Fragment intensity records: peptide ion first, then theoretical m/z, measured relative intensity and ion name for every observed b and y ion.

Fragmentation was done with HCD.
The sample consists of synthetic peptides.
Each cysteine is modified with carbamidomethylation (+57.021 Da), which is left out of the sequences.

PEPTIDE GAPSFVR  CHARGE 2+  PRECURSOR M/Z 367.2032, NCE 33
• 129.0659 → 77 <b2>;
• 175.1190 → 275 <y1>;
• 226.1186 → 6 <b3>;
• 274.1874 → 72 <y2>;
• 303.1739 → 178 <y5^2+>;
• 421.2558 → 256 <y3>;
• 508.2878 → 1000 <y4>;
• 605.3406 → 295 <y5>

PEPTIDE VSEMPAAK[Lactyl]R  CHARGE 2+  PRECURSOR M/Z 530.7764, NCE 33
• 175.1190 → 87 <y1>;
• 187.1077 → 84 <b2>;
• 307.6847 → 194 <y5^2+>;
• 316.1503 → 159 <b3>;
• 373.2049 → 16 <y6^2+>;
• 375.2350 → 17 <y2>;
• 446.2722 → 35 <y3>;
• 447.1908 → 12 <b4>;
• 517.3093 → 62 <y4>;
• 614.3621 → 1000 <y5>;
• 745.4025 → 160 <y6>;
• 874.4451 → 146 <y7>;
• 961.4771 → 152 <y8>

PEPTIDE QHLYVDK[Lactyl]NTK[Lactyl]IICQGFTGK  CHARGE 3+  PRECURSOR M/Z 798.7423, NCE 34
• 147.1128 → 412 <y1>;
• 204.1343 → 633 <y2>;
• 266.1248 → 402 <b2>;
• 305.1819 → 858 <y3>;
• 379.2088 → 504 <b3>;
• 452.2504 → 418 <y4>;
• 509.2718 → 1000 <y5>;
• 542.2722 → 237 <b4>;
• 637.3304 → 479 <y6>;
• 641.3406 → 326 <b5>;
• 686.3488 → 85 <b10^2+>;
• 719.8716 → 128 <y12^2+>;
• 756.3675 → 334 <b6>;
• 797.3610 → 207 <y7>;
• 956.4836 → 326 <b7>;
• 1070.5265 → 269 <b8>;
• 1171.5742 → 843 <b9>;
• 1371.6903 → 151 <b10>;
• 1484.7744 → 147 <b11>;
• 1597.8584 → 72 <b12>

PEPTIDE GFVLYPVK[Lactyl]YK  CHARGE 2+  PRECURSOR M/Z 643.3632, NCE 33
• 147.1128 → 353 <y1>;
• 205.0972 → 684 <b2>;
• 304.1656 → 652 <b3>;
• 310.1761 → 109 <y2>;
• 353.7103 → 46 <y5^2+>;
• 417.2496 → 67 <b4>;
• 510.2922 → 264 <y3>;
• 609.3607 → 72 <y4>;
• 706.4134 → 1000 <y5>;
• 869.4767 → 638 <y6>;
• 976.5502 → 28 <b8>;
• 982.5608 → 239 <y7>

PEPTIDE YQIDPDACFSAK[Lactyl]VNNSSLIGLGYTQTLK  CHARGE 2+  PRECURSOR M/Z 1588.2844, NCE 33
• 292.1292 → 620 <b2>;
• 753.4141 → 237 <y6>;
• 810.4356 → 628 <y7>;
• 980.5411 → 1000 <y9>;
• 1093.6252 → 421 <y10>;
• 1608.8591 → 205 <y15>

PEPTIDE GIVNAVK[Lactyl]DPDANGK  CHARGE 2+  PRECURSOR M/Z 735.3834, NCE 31
• 147.1128 → 189 <y1>;
• 171.1128 → 406 <b2>;
• 204.1343 → 158 <y2>;
• 270.1812 → 191 <b3>;
• 318.1772 → 145 <y3>;
• 384.2242 → 136 <b4>;
• 389.2143 → 264 <y4>;
• 455.2613 → 187 <b5>;
• 458.7222 → 27 <y8^2+>;
• 504.2412 → 66 <y5>;
• 508.2564 → 20 <y9^2+>;
• 541.2798 → 11 <b10^2+>;
• 543.7749 → 22 <y10^2+>;
• 554.3297 → 42 <b6>;
• 600.7964 → 32 <y11^2+>;
• 601.2940 → 1000 <y6>;
• 662.3306 → 10 <b13^2+>;
• 716.3210 → 439 <y7>;
• 916.4371 → 790 <y8>;
• 1015.5055 → 475 <y9>;
• 1086.5426 → 168 <y10>;
• 1200.5854 → 222 <y11>;
• 1299.6539 → 39 <y12>;
• 1323.6539 → 11 <b13>